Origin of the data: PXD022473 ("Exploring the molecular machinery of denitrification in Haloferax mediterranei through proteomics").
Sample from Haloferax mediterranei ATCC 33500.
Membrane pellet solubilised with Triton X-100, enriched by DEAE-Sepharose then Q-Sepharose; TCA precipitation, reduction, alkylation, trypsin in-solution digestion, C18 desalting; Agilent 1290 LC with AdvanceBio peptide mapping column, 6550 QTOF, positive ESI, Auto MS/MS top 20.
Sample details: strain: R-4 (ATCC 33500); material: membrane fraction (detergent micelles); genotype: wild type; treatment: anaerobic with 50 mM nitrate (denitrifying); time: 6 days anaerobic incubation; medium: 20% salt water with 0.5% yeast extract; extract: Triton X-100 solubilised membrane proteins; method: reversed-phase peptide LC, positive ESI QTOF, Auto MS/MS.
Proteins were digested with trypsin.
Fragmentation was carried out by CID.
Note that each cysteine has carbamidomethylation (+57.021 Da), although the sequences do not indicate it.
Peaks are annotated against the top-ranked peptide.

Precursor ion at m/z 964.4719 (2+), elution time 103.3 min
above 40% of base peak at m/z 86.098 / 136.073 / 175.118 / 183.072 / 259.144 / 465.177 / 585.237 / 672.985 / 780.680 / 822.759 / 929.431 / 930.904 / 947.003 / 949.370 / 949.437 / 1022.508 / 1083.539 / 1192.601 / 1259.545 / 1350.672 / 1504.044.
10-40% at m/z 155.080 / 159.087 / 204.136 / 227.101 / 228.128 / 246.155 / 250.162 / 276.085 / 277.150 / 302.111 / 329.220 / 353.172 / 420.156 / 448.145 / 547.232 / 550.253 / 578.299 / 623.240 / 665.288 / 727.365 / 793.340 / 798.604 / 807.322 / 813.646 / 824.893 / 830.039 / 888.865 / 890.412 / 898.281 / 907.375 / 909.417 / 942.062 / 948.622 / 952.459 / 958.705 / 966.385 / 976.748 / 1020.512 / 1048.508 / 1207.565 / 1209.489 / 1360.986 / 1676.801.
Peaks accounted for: 86.098 immonium L/I; 175.118 y1; 136.073 immonium Y; 465.177 b3; 1192.601 y10; 1022.508 y8; 1350.672 y12; 665.288 b5; 909.417 y7; 302.111 b2; 246.155 y2; 793.340 b7
Sequences that fit:
#1 WDYISAGLLNEWAYAR [confident]
Error: +1.5 ppm; Backbone bonds with an ion: 10 of 15; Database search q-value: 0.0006; Source protein: NADH dehydrogenase, subunit CD (Ubiquinone) (nuoCD, I3R386); Protein positions: 246-261; Taxon: Haloferax mediterranei; Residues whose order the peaks leave open: W1-D2, N10-Y14